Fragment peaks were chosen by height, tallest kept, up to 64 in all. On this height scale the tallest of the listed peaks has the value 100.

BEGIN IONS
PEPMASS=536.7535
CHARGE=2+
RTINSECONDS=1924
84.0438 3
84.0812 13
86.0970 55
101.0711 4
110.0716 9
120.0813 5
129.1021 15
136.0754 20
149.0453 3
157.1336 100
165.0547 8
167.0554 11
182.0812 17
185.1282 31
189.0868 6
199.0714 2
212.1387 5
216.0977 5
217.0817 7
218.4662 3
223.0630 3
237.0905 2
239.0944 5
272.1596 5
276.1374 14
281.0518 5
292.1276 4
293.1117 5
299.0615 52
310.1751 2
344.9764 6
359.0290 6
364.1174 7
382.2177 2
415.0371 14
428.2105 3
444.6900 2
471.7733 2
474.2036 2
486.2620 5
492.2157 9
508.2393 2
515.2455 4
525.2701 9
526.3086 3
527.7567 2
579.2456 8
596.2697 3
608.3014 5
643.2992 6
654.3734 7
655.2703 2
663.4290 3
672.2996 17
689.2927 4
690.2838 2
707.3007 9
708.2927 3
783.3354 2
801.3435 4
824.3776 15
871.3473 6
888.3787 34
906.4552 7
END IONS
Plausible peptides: {"ALSEM[Oxidation]KSQY": "almost certain"}
Modified residues: oxidation on M5 | Molecular formula: C45H73N11O17S | Mass error: +1.7 ppm | Cleavages seen: 5 of 8 | Observed mass: 1071.492 Da | Residues the ladder does not order: A1-L2, K6-Q8
What each peak is: 182.08 -> y1+ | 525.27 -> y4+ | 672.30 -> y5+ | 801.34 -> y6+ | 888.38 -> y7+ | 444.69 -> y7++ | 185.13 -> b2+ | 272.16 -> b3+ | 292.13 -> y2-H2O+ | 293.11 -> y2-NH3+ | 508.24 -> y4-NH3+ | 608.30 -> y5-CH4SO+ | 655.27 -> y5-NH3+ | 783.34 -> y6-H2O+ | 824.38 -> y7-CH4SO+ | 871.35 -> y7-NH3+ | 157.13 -> a2+ | 189.09 -> int SE-CO | 199.07 -> int SE-H2O | 216.10 -> int SQ | 217.08 -> int SE | 276.14 -> int M[Oxidation]K | 364.12 -> int SEM[Oxidation] | 84.04 -> E-H2O immonium | 84.08 -> K-NH3 immonium | 86.10 -> L/I immonium | 101.07 -> Q immonium | 136.08 -> Y immonium

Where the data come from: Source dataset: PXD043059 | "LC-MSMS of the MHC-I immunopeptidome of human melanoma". The biological material was derived from Homo sapiens. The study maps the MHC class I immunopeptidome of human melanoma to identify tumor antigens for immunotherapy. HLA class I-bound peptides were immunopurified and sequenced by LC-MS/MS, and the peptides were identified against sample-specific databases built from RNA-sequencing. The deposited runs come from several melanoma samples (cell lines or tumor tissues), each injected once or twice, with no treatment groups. Sample conditions: extract: MHC class I immunoprecipitated peptides. Enzyme: none (no digestion step). Source instrument: orbitrap.